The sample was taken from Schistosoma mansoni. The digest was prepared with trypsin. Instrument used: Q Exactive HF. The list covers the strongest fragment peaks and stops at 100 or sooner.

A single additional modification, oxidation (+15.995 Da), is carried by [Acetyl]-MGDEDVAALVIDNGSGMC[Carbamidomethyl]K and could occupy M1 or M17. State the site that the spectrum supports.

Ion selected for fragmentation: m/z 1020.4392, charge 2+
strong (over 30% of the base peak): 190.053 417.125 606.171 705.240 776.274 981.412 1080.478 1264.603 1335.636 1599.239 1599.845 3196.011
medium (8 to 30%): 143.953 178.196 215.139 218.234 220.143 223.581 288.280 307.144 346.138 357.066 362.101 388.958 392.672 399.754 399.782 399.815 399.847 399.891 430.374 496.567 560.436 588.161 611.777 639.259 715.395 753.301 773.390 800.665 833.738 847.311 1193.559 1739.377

So it is M1: [Acetyl]-M[Oxidation]GDEDVAALVIDNGSGMC[Carbamidomethyl]K. The ion evidence from b5 at 606.171, y9 at 981.412 and y13 at 1335.636 matches a modified M1 and not a modification on M17.

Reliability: 99%
Ion assignments: b1 (190.053) | y2 (307.144) | b3 (362.101) | int(GDED) (417.125) | b5-H2O (588.161) | b5 (606.171) | y6 (639.259) | b6 (705.240) | y7 (753.301) | b7 (776.274) | b8 (847.311) | y9 (981.412) | y10 (1080.478) | y11 (1193.559) | y12 (1264.603) | y13 (1335.636)